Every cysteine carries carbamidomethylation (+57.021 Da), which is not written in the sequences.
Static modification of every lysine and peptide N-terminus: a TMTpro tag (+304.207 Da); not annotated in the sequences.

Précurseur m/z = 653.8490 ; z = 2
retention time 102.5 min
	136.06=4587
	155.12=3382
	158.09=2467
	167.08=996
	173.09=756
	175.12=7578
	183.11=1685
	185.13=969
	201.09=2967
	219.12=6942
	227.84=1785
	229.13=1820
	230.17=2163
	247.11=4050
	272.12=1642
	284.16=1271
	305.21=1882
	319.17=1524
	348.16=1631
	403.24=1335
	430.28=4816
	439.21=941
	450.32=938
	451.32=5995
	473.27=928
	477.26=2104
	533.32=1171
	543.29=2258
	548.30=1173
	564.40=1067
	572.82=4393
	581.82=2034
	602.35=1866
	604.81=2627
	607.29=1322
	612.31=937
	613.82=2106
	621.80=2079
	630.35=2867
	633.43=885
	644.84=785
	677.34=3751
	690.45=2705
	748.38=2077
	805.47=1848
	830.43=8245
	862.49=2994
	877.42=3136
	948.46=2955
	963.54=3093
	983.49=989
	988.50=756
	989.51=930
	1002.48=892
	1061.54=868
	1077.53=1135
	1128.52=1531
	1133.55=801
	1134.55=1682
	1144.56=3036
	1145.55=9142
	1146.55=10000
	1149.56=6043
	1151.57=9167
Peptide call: GDAEAEALAR [0.99]
Modified residues: only the fixed ones
Formula: C48[13C]7H92N14[15N]2O20
Theoretical neutral mass: 1305.6849 Da
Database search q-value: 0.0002
Protein: Solute carrier family 12 member 9 (SLC12A9, Q9BXP2)
Position in protein: 826-835
Protein's organism: Homo sapiens
Residues the ladder does not order: G1-D2
Ions assigned: 158.09 y1-NH3; 175.12 y1; 229.13 y2-NH3; 272.12 int. AEA; 305.21 cleaved tag; 430.28 y4; 477.26 b2; 548.30 b3; 630.35 y6; 644.84 precursor-H2O++; 677.34 b4; 748.38 b5; 830.43 y8; 877.42 b6; 948.46 b7; 1061.54 b8

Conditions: Organism of origin: Homo sapiens. Cell pellets lysed in guanidine HCl, reduced, alkylated, LysC/trypsin digested, TMTpro 18-plex labelled and pooled; TiO2 phosphopeptide enrichment with flow-through kept; high-pH reversed-phase fractionation; Orbitrap LC-MS/MS with HCD MS2. Sample conditions: method: TMTpro 18-plex, Orbitrap HCD MS2. Digested with trypsin. Fragmentation = HCD.